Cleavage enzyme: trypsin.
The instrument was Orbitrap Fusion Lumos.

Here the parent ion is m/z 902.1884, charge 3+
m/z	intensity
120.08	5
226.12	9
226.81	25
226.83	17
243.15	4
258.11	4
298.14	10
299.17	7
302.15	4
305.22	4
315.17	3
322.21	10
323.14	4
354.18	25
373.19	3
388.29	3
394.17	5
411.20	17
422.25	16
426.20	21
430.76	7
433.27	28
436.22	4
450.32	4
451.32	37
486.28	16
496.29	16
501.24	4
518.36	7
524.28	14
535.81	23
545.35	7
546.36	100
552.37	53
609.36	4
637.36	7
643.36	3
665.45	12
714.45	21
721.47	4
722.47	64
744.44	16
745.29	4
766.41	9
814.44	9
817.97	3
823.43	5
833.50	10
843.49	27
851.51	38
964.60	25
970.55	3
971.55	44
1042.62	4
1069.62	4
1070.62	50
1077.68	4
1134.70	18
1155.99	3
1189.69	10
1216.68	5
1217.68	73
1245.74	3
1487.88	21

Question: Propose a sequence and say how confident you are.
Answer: (+304.21)-QIPAEQVFPGAQGLLEGLTK(+304.21) - confident

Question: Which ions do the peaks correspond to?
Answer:
imm. F: 120.08
internal-PGA: 226.12
internal-EQ: 258.11
internal-PAE: 298.14
internal-QGL: 299.17
internal-FPG: 302.15
tag ion: 305.22
internal-PGAQ: 354.18
internal-FPGA: 373.19
internal-PGAQG: 411.20
internal-PAEQ: 426.20
b1: 433.27
y1: 451.32
a2: 518.36
internal-PGAQGL: 524.28
b2: 546.36
y2: 552.37
y3: 665.45
b4: 714.45
y4: 722.47
y12(2+): 744.44
y13(2+): 817.97
y5-18: 833.50
b5: 843.49
y5: 851.51
y6: 964.60
b6: 971.55
a7: 1042.62
b7: 1070.62
y7: 1077.68
y8: 1134.70
a8: 1189.69
b8: 1217.68
y9-17: 1245.74
y12: 1487.88

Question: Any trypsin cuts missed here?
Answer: No missed sites.

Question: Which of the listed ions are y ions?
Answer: y1, y2, y3, y4, y5, y6, y7, y8, y12 and y13.

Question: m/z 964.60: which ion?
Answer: mz=964.60; ion=y6; description=the last 6 residues (LEGLTK), charge 1+

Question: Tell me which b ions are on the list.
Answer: b1, b2, b4, b5, b6, b7 and b8.